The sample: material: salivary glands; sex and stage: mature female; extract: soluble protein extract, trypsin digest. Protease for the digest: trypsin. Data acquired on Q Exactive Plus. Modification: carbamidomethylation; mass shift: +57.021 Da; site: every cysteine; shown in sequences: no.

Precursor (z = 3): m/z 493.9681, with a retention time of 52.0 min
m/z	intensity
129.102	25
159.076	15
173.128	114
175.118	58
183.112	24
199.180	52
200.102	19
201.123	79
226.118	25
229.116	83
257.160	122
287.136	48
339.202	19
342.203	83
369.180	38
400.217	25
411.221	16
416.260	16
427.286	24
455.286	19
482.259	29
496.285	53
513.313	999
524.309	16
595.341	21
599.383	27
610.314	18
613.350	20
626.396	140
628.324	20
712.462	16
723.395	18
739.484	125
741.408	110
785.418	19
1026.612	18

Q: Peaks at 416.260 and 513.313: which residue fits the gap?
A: The distance between the peaks is 97.053, which fits the residue mass of proline (P), 97.053.

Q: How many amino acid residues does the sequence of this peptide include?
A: It has 13 residues.

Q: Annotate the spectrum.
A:
m/z 175.12: y1
m/z 416.26: y3
m/z 513.31: y4
m/z 257.16: y4²⁺
m/z 626.40: y5
m/z 739.48: y6
m/z 229.12: b2
m/z 342.20: b3
m/z 455.29: b4
m/z 613.35: b6
m/z 741.41: b7
m/z 496.29: y4-NH3
m/z 524.31: b5-H2O
m/z 595.34: b6-H2O
m/z 723.40: b7-H2O
m/z 201.12: a2
m/z 427.29: a4
m/z 159.08: int SA
m/z 200.10: int AQ
m/z 226.12: int PQ
m/z 287.14: int SAQ
m/z 339.20: int LPQ
m/z 400.22: int ISAQ

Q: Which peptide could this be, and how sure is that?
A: {"LDLISAQLLPQIR": "very strong"}